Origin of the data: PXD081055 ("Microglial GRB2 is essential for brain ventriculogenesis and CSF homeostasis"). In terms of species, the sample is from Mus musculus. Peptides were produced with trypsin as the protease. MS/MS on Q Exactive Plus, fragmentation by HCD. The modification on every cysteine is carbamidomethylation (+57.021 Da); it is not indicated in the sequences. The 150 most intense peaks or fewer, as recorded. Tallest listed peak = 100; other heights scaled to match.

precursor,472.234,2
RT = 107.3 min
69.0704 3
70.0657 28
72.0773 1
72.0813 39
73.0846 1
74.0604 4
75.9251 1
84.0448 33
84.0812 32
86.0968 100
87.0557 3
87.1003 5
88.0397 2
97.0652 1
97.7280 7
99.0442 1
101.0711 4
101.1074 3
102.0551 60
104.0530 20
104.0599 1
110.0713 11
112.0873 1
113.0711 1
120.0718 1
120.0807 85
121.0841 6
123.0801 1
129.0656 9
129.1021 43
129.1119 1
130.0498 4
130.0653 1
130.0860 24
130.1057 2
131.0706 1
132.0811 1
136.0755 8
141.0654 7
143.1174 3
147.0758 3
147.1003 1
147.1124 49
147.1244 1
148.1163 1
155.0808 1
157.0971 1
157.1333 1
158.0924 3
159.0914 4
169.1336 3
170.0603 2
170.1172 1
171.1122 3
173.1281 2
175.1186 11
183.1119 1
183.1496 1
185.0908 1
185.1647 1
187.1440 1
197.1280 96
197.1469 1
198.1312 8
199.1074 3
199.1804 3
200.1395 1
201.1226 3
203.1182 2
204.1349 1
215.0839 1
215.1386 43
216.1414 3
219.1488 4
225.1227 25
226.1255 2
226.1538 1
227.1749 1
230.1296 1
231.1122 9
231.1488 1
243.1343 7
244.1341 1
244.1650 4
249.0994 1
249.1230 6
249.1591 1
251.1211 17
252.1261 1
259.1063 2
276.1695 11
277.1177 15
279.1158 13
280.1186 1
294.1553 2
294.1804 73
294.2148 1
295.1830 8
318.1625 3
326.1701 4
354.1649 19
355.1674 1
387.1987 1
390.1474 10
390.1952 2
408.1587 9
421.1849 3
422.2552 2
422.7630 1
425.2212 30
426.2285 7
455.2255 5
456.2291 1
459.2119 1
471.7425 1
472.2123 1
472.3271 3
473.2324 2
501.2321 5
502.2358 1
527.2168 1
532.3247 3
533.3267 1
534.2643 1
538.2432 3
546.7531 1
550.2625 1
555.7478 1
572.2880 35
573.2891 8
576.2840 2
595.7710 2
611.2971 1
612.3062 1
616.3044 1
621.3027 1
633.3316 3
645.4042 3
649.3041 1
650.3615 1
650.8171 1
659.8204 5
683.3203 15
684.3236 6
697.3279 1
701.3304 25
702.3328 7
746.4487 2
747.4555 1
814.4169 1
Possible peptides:
1. ELEFMFK [secure, 99%]
Calculated monoisotopic mass: 942.4521 Da | Explained intensity: 68% | Bond coverage: 6 of 6 | From protein: C-type lectin domain family 2 member L (Clec2l, P0C7M9) | Position in protein: 140-146 | Taxon: Mus musculus | Order not shown by the fragments: none
Marked peaks: 147.1124 (y1), 294.1804 (y2), 425.2212 (y3), 572.2880 (y4), 701.3304 (y5), 814.4169 (y6), 243.1343 (b2), 129.1021 (y1-H2O), 130.0860 (y1-NH3), 276.1695 (y2-H2O), 683.3203 (y5-H2O), 225.1227 (b2-H2O), 354.1649 (b3-H2O), 501.2321 (b4-H2O), 102.0551 (a1), 215.1386 (a2), 249.1230 (int(EF-CO)), 251.1211 (int(FM-CO)), 259.1063 (int(EF-H2O)), 277.1177 (int(EF)), 279.1158 (int(FM)), 390.1474 (int(EFM-H2O)), 408.1587 (int(EFM)), 84.0448 (imm E-H2O), 84.0812 (imm K-NH3), 86.0968 (imm L/I), 101.1074 (imm K), 104.0530 (imm M), 120.0807 (imm F), 87.1003 (imm L/I 13C), 121.0841 (imm F 13C), 148.1163 (y1 13C), 216.1414 (a2 13C), 226.1255 (b2-H2O 13C), 252.1261 (int(FM-CO) 13C), 280.1186 (int(FM) 13C), 295.1830 (y2 13C), 355.1674 (b3-H2O 13C), 426.2285 (y3 13C), 502.2358 (b4-H2O 13C), 573.2891 (y4 13C), 684.3236 (y5-H2O 13C), 702.3328 (y5 13C)